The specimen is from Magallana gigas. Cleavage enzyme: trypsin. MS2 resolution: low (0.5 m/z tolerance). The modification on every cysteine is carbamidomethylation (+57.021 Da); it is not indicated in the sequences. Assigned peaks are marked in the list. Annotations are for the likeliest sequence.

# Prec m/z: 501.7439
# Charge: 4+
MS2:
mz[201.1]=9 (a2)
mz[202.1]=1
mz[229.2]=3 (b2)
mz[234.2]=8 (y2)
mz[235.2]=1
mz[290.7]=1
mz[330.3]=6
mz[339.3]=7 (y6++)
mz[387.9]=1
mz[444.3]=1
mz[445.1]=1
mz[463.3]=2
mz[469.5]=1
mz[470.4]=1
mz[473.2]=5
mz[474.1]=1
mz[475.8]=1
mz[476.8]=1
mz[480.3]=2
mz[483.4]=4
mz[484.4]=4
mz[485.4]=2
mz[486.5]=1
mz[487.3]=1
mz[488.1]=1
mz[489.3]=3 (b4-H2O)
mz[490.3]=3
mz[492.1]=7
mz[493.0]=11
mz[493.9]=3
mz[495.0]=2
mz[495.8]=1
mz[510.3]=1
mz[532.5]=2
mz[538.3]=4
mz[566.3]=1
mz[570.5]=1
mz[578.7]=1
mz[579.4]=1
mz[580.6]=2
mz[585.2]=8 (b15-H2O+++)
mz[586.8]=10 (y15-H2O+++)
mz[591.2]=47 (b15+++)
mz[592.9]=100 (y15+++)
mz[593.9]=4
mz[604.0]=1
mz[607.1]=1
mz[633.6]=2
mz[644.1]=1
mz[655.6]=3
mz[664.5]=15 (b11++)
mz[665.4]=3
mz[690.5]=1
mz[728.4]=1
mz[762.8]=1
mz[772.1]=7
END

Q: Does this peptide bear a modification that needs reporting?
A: No modifications to list.

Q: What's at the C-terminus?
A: It is lysine (K).

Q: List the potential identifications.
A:
1. DLYDHTKLPEDEKADSK | 0.98